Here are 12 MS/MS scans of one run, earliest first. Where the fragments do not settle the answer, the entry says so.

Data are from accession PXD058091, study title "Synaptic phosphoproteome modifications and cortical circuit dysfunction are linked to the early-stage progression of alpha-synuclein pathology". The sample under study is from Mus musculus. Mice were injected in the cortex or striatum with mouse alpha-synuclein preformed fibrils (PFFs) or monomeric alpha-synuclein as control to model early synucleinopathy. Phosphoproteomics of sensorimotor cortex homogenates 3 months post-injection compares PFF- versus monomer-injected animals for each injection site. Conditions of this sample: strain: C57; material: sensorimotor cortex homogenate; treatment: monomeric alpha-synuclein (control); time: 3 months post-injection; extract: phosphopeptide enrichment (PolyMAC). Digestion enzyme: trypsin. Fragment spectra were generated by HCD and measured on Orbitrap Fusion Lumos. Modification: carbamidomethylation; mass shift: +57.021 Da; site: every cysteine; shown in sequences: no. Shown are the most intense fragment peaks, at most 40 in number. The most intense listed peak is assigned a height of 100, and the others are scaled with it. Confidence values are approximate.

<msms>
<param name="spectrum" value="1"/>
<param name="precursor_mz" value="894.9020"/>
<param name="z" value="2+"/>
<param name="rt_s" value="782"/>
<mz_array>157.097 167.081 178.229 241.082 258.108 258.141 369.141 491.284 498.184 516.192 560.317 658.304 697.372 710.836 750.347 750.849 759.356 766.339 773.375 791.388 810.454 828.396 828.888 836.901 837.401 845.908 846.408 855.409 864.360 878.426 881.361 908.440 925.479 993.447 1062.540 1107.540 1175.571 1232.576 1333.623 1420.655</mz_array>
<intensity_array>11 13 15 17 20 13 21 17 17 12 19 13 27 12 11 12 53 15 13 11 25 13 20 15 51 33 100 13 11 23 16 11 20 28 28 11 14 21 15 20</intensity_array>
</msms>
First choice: EEQELHDIHSTRS[Phospho]K
Reliability: 0.55
Runners-up: EEQELHDIHS[Phospho]TRSK [0.20]; EEQELHDIHST[Phospho]RSK [0.10]
Localization is not certain.
Species: Mus musculus
Assignments for the leading candidate:
  658.304 y5
  908.440 y7
  516.192 b4
  766.339 b6
  881.361 b7
  560.317 y5-H3PO4
  697.372 y6-H3PO4
  810.454 y7-H3PO4
  925.479 y8-H3PO4
  1062.540 y9-H3PO4
  241.082 b2-H2O
  369.141 b3-H2O
  498.184 b4-H2O
  845.908 prec-H3PO4++

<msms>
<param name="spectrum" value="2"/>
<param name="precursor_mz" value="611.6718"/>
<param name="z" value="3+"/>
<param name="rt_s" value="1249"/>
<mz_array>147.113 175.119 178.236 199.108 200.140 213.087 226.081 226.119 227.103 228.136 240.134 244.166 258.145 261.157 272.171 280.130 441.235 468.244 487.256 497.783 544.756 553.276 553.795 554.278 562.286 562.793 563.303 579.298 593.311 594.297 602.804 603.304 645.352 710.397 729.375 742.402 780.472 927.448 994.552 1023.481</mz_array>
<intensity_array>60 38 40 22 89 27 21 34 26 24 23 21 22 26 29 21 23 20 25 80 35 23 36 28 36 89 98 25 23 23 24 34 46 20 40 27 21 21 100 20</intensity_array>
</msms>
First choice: DPLAILSEISKS[Phospho]VKPR
Reliability: 0.55
Runners-up: DPLAILSEIS[Phospho]KSVKPR [0.30]; something else [0.15]
Localization is not certain.
Species: Mus musculus
Assignments for the leading candidate:
  175.119 y1
  272.171 y2
  441.235 y7++
  994.552 y8
  497.783 y8++
  562.286 y9++
  213.087 b2
  710.397 b7

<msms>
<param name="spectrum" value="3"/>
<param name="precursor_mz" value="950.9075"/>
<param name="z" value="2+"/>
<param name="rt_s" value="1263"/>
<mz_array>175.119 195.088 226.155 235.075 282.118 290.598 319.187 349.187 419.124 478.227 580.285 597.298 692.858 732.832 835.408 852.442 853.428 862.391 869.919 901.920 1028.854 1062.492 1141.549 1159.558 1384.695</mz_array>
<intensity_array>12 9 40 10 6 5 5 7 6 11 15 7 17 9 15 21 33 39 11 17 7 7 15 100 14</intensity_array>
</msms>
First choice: SM[Oxidation]S[Phospho]DPKPLSPTADESSR
Reliability: 0.85
Runners-up: S[Phospho]M[Oxidation]SDPKPLSPTADESSR [0.15]
Localization is not certain.
Chemical formula: C73H122N21O34PS | Precursor mass error: +4.4 ppm | Species: Mus musculus
Assignments for the leading candidate:
  175.119 y1
  349.187 y3
  478.227 y4
  862.391 y8
  1159.558 y11
  580.285 y11++
  1384.695 y13
  692.858 y13++
  235.075 b2
  1141.549 y11-H2O
  419.124 b4-H3PO4
  901.920 prec-H3PO4++
  226.155 PK internal

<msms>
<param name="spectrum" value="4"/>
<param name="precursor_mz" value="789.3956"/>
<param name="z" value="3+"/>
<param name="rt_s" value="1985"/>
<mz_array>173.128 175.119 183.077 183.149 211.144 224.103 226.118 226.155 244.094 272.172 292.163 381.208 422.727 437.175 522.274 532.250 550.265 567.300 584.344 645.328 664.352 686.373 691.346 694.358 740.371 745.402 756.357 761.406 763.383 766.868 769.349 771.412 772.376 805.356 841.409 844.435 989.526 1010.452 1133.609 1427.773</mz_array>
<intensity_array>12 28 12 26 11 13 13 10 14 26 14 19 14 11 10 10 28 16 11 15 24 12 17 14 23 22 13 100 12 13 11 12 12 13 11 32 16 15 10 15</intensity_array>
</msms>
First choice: KYPDSHLPTLGSKT[Phospho]PPASPHR
Reliability: 0.85
Runners-up: something else [0.15]
Chemical formula: C102H161N30O33P | Precursor mass error: +2.9 ppm
Assignments:
  175.119 y1
  567.300 y5
  664.352 y6
  761.406 y7
  381.208 y7++
  763.383 y14++
  292.163 b2
  841.409 b7
  550.265 y5-NH3
  844.435 y8-H3PO4
  422.727 y8-H3PO4++
  1427.773 y14-H3PO4
  183.149 LP-CO internal
  211.144 LP internal
  437.175 PDSH internal
  584.344 PTLGSK internal

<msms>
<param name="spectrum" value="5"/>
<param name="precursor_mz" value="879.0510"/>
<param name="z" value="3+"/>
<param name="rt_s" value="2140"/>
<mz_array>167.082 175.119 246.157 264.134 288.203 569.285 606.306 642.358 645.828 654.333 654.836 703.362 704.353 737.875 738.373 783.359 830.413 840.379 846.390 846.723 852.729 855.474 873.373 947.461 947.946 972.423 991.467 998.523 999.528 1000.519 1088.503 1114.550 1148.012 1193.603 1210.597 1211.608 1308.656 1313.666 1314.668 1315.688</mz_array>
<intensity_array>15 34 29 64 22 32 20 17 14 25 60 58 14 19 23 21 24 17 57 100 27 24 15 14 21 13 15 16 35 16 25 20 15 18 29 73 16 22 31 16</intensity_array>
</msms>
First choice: S[Phospho]RSESDLSQPESDEEGYALSGRR
Reliability: 0.30
Runners-up: SRS[Phospho]ESDLSQPESDEEGYALSGRR [0.15]; SRSES[Phospho]DLSQPESDEEGYALSGRR [0.15]; something else [0.40]
Localization is not certain.
Assignments for the leading candidate:
  175.119 y1
  569.285 y10++
  783.359 y14++
  947.461 y17++
  642.358 y6-NH3
  1148.012 y21-NH3++
  972.423 b9-H3PO4
  846.390 prec-H3PO4+++
  873.373 prec-NH3+++
  846.723 prec-H3PO4+++ isotope

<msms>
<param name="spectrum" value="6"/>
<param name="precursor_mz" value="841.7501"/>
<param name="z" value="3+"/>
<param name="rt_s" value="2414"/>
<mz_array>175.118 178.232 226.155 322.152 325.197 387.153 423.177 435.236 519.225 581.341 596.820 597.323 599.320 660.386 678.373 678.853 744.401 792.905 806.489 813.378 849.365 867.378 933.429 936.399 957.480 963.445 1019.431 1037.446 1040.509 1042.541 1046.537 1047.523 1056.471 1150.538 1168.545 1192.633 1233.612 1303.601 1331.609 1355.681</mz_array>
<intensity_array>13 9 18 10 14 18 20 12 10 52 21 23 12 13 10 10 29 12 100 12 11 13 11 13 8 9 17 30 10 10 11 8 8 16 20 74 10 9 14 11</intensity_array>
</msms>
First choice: VRS[Phospho]PPSYSTLYPSSDPKPSHLK
Reliability: 0.90
Runners-up: none found
Chemical formula: C110H172N29O37P | Precursor mass error: +3.1 ppm | Species: Mus musculus
Assignments:
  581.341 y5
  806.489 y7
  1192.633 y11
  596.820 y11++
  1355.681 y12
  423.177 b3
  867.378 b7
  1168.545 b10
  1331.609 b11
  325.197 b3-H3PO4
  849.365 b7-H2O
  936.399 b8-H2O
  957.480 b9-H3PO4
  1037.446 b9-H2O
  519.225 b9-H2O++
  1150.538 b10-H2O
  1233.612 b11-H3PO4
  963.445 b17-NH3++
  1303.601 a11
  226.155 PK internal
  322.152 PSH internal
  387.153 PSSD internal
  435.236 PSHL internal
  660.386 PKPSHL internal
  597.323 y11++ isotope

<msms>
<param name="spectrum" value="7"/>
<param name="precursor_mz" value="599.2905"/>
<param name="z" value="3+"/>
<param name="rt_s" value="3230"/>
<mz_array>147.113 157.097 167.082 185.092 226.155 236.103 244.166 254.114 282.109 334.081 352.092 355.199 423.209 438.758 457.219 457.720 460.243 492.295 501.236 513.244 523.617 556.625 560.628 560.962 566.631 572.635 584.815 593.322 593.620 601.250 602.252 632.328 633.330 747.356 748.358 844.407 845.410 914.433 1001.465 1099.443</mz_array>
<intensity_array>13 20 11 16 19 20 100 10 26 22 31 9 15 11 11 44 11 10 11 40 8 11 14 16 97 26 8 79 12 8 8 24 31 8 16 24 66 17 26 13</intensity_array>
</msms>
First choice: ERASS[Phospho]PPDRIDIFGR
Reliability: 0.55
Runners-up: ERAS[Phospho]SPPDRIDIFGR [0.05]; something else [0.40]
Localization is not certain.
Assignments for the leading candidate:
  492.295 y4
  438.758 y7++
  593.322 y10++
  584.815 y10-NH3++
  747.356 y13-NH3++
  513.244 b5-H3PO4
  566.631 prec-H3PO4+++
  593.620 prec-NH3+++
  334.081 SS[Phospho]P-H2O internal
  352.092 SS[Phospho]P internal

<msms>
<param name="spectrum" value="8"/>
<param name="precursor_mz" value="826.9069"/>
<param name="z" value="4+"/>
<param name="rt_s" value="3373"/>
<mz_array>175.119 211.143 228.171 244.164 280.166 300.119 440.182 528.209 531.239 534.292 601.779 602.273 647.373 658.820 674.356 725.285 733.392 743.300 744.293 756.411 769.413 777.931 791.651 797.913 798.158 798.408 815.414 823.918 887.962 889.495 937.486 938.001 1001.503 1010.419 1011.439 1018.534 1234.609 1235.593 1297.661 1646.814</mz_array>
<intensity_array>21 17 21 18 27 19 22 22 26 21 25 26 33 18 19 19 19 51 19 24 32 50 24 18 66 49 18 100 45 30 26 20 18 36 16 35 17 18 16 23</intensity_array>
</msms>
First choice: TSSDHTNPTS[Phospho]PLLVKPSDLSEENKINSSVK
Reliability: 0.75
Runners-up: TSSDHTNPT[Phospho]SPLLVKPSDLSEENKINSSVK [0.10]; something else [0.15]
Localization is not certain.
Species: Mus musculus
Assignments for the leading candidate:
  534.292 y5
  647.373 y6
  889.495 y8
  1018.534 y9
  1234.609 y11
  674.356 y12++
  1646.814 y15
  823.918 y15++
  887.962 y16++
  937.486 y17++
  528.209 b5
  743.300 b7
  228.171 y2-H2O
  815.414 y15-NH3++
  725.285 b7-H2O
  1010.419 b10-H3PO4
  211.143 PL internal
  300.119 PSD internal

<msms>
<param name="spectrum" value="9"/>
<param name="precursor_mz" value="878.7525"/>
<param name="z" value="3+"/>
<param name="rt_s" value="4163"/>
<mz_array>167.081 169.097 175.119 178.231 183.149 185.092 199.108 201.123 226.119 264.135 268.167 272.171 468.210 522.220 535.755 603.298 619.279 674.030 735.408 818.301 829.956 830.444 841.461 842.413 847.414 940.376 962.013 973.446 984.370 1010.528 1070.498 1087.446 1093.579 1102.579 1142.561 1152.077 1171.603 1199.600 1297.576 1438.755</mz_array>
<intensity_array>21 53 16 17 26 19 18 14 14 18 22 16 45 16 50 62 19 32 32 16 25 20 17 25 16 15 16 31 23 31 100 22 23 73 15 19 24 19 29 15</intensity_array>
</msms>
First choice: LTRES[Phospho]GTDFPIPAVPPGTDPETEK
Reliability: 0.45
Runners-up: LT[Phospho]RESGTDFPIPAVPPGTDPETEK [0.25]; LTRESGT[Phospho]DFPIPAVPPGTDPETEK [0.20]
Localization is not certain.
Species: Mus musculus
Assignments for the leading candidate:
  603.298 y5
  973.446 y9
  1070.498 y10
  535.755 y10++
  940.376 b8
  1087.446 b9
  1297.576 b11
  1199.600 b11-H3PO4
  268.167 PAV internal
  468.210 PPGTD internal

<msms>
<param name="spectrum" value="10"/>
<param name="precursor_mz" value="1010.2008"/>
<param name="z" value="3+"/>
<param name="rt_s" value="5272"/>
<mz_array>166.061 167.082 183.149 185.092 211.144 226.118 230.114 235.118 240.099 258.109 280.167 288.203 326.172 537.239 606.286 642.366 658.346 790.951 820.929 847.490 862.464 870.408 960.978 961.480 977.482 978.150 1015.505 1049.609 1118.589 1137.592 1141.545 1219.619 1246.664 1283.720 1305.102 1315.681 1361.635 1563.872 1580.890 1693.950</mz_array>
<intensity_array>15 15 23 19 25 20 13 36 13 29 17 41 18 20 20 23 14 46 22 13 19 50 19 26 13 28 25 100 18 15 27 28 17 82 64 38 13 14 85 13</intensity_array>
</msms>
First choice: QEINS[Phospho]PTSTVVVIPSIPHPSLNHGLLAK
Reliability: 0.55
Runners-up: something else [0.45]
Assignments:
  1049.609 y10
  1283.720 y12
  642.366 y12++
  1580.890 y15
  790.951 y15++
  847.490 y16++
  258.109 b2
  1563.872 y15-NH3
  240.099 b2-H2O
  230.114 a2

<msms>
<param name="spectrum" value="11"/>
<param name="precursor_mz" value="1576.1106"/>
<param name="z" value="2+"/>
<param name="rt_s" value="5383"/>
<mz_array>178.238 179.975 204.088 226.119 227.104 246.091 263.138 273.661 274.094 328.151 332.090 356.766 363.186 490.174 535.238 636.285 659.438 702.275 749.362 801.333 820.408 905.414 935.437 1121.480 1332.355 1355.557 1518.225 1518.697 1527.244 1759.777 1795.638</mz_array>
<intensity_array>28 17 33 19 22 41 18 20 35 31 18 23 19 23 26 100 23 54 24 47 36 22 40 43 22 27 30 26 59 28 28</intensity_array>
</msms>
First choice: MNVPETMNEVLDMS[Phospho]DDEGEDAITGDTDK
Reliability: 0.75
Runners-up: MNVPET[Phospho]MNEVLDMSDDEGEDAITGDTDK [0.15]
Localization is not certain.
Assignments for the leading candidate:
  363.186 y3
  535.238 y5
  636.285 y6
  749.362 y7
  820.408 y8
  935.437 y9
  1121.480 y11
  246.091 b2
  328.151 PET internal
  702.275 PETMNE internal

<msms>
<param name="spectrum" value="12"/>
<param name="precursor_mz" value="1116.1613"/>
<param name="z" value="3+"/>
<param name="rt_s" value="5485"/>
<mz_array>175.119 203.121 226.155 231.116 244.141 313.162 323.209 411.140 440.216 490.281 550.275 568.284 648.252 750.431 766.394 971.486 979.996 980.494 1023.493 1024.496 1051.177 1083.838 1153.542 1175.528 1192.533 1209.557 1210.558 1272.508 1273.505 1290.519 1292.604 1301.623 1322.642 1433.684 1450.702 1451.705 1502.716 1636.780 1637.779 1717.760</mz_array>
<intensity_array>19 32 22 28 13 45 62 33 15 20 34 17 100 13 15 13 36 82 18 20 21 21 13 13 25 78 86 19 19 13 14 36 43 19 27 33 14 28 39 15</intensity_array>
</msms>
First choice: SRS[Phospho]PGTPAGEGSGS[Phospho]PPKWQIGEQEFEALMR
Reliability: 0.55
Runners-up: SRS[Phospho]PGTPAGEGS[Phospho]GSPPKWQIGEQEFEALMR [0.15]; SRS[Phospho]PGT[Phospho]PAGEGSGSPPKWQIGEQEFEALMR [0.10]; something else [0.20]
Localization is not certain.
Species: Mus musculus
Assignments for the leading candidate:
  175.119 y1
  490.281 y4
  766.394 y6
  1023.493 y8
  1209.557 y10
  1322.642 y11
  1450.702 y12
  1636.780 y13
  979.996 y16++
  244.141 b2
  411.140 b3
  1192.533 y10-NH3
  1433.684 y12-NH3
  971.486 y16-NH3++
  313.162 b3-H3PO4
  568.284 b6-H3PO4
  648.252 b6-H2O
  1290.519 b14-H3PO4
  226.155 PK internal
  323.209 PPK internal
  750.431 PPKWQI internal
  980.494 y16++ isotope
  1024.496 y8 isotope
  1210.558 y10 isotope
  1451.705 y12 isotope
  1637.779 y13 isotope